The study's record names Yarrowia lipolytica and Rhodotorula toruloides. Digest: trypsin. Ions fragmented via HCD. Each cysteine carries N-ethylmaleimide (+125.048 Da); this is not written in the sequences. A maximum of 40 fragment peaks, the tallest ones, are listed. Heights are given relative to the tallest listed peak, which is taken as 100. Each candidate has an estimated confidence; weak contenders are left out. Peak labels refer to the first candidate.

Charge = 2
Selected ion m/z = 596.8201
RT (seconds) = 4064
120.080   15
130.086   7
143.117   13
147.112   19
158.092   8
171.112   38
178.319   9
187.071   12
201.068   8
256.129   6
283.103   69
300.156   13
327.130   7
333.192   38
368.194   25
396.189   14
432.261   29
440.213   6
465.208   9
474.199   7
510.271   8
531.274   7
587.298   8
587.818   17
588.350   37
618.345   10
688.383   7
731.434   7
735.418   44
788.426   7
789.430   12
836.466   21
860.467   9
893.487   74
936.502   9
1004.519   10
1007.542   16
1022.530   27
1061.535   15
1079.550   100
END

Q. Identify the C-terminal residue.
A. K = lysine.

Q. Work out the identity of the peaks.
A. 147.112 = y_1 +K; 333.192 = y_2 +W; 432.261 = y_3 +V; 588.350 = y_5 +GV; 735.418 = y_6 +F; 836.466 = y_7 +T; 893.487 = y_8 +G; 1022.530 = y_9 +E; 1079.550 = y_10 +G; 171.112 = b_2 +LG; 300.156 = b_3 +E; 130.086 = y_1-NH3; 1004.519 = y_9-H2O; 1061.535 = y_10-H2O; 531.274 = y_10-H2O++; 440.213 = b_5-H2O; 143.117 = a_2; 587.818 = p-H2O++; 187.071 = internal-GE; 120.080 = imm F

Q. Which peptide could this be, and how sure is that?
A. LGEGTFGVVWK (99%)

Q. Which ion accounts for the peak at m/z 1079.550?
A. That peak, m/z 1079.550, is y_10: the last 10 residues (GEGTFGVVWK), charge 1+.

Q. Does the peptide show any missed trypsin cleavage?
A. There are none.